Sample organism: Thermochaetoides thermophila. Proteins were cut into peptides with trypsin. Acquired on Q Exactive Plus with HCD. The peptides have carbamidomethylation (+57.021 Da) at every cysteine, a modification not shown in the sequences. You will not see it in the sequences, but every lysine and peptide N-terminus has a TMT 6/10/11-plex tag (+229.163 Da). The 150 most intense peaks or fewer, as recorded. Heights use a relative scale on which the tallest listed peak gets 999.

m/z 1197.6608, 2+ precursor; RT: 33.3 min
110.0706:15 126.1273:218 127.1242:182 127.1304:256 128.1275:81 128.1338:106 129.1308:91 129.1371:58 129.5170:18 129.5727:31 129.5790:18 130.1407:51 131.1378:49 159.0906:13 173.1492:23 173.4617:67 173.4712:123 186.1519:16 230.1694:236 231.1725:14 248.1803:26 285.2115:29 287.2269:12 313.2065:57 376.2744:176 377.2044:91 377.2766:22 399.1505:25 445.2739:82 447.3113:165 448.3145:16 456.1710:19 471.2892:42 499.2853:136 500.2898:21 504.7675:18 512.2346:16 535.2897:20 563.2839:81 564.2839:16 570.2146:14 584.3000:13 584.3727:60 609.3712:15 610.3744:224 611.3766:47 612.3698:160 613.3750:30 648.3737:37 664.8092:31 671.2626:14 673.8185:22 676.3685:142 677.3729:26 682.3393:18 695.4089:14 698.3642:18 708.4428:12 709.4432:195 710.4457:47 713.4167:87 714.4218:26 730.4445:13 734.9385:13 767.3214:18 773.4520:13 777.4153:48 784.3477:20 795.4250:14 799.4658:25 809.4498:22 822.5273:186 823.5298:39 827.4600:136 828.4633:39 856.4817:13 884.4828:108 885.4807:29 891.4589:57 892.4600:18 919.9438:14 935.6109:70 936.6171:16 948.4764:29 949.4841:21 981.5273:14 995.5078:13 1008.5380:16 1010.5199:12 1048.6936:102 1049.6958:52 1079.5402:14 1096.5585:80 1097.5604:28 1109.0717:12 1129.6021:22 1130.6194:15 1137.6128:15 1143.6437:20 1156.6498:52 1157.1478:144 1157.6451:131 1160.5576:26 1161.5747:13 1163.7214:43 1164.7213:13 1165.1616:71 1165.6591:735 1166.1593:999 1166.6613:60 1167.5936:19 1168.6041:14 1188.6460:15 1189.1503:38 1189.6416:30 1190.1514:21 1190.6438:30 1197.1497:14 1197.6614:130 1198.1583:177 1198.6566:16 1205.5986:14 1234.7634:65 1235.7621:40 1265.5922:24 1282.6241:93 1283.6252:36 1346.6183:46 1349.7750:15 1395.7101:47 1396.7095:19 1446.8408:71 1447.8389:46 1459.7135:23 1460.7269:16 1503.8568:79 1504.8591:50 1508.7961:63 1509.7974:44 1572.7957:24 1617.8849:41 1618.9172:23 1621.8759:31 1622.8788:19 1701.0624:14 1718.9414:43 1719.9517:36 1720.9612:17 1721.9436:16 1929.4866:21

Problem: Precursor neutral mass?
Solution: 2393.307 Da, i.e. (m/z − 1.00728) × 2.

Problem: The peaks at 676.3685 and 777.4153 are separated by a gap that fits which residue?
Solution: That is a gap of 101.0468, so it matches threonine (T) (residue mass 101.0477).

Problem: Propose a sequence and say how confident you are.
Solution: M[Oxidation]WITNGPDADLIIVYAK (prob. 0.99)

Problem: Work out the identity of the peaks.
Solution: 126.1273 reporter, 127.1242 reporter, 127.1304 reporter, 128.1275 reporter, 128.1338 reporter, 129.1308 reporter, 129.1371 reporter, 130.1407 reporter, 131.1378 reporter, 159.0906 imm W, 230.1694 whole tag, 231.1725 whole tag 13C, 376.2744 y1+, 377.2044 b1+, 377.2766 y1+ 13C, 399.1505 internal PDAD, 447.3113 y2+, 448.3145 y2+ 13C, 499.2853 b2-CH4SO+, 500.2898 b2-CH4SO+ 13C, 512.2346 internal PDADL, 535.2897 a2+, 563.2839 b2+, 564.2839 b2+ 13C, 609.3712 y9-NH3++, 610.3744 y3+, 611.3766 y3+ 13C, 612.3698 b3-CH4SO+, 613.3750 b3-CH4SO+ 13C, 648.3737 a3+, 676.3685 b3+, 677.3729 b3+ 13C, 709.4432 y4+, 710.4457 y4+ 13C, 713.4167 b4-CH4SO+, 714.4218 b4-CH4SO+ 13C, 777.4153 b4+, 809.4498 y13++, 822.5273 y5+, 823.5298 y5+ 13C, 827.4600 b5-CH4SO+, 828.4633 b5-CH4SO+ 13C, 884.4828 b6-CH4SO+, 885.4807 b6-CH4SO+ 13C, 891.4589 b5+, 892.4600 b5+ 13C, 935.6109 y6+, 936.6171 y6+ 13C, 948.4764 b6+, 949.4841 b6+ 13C, 981.5273 b7-CH4SO+, 1048.6936 y7+, 1049.6958 y7+ 13C, 1096.5585 b8-CH4SO+, 1097.5604 b8-CH4SO+ 13C, 1160.5576 b8+, 1163.7214 y8+, 1164.7213 y8+ 13C, 1165.6591 parent-CH4SO++, 1166.1593 parent-CH4SO++ 13C, 1166.6613 parent-CH4SO++ 13C2, 1167.5936 b9-CH4SO+, 1168.6041 b9-CH4SO+ 13C, 1188.6460 parent-H2O++, 1189.1503 parent-NH3++, 1189.6416 parent-NH3++ 13C, 1190.1514 parent-NH3++ 13C2, 1190.6438 parent-NH3++ 13C3, 1197.6614 parent++, 1198.1583 parent++ 13C, 1198.6566 parent++ 13C2, 1234.7634 y9+, 1235.7621 y9+ 13C, 1282.6241 b10-CH4SO+, 1283.6252 b10-CH4SO+ 13C, 1346.6183 b10+, 1349.7750 y10+, 1395.7101 b11-CH4SO+, 1396.7095 b11-CH4SO+ 13C, 1446.8408 y11+, 1447.8389 y11+ 13C, 1459.7135 b11+, 1460.7269 b11+ 13C, 1503.8568 y12+, 1504.8591 y12+ 13C, 1508.7961 b12-CH4SO+, 1509.7974 b12-CH4SO+ 13C, 1572.7957 b12+, 1621.8759 b13-CH4SO+, 1622.8788 b13-CH4SO+ 13C, 1718.9414 y14+, 1719.9517 y14+ 13C, 1720.9612 y14+ 13C2

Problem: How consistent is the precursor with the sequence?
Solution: The expected m/z is 1197.6608, making the error 0.0 ppm.

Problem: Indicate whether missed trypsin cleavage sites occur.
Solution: Zero.

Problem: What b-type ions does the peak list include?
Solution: b1, b2, b3, b4, b5, b6, b8, b10, b11 and b12.

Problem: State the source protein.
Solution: Isovaleryl-CoA dehydrogenase-like protein (CTHT_0013310, G0S1E5, Chaetomium thermophilum), residues 204 to 220.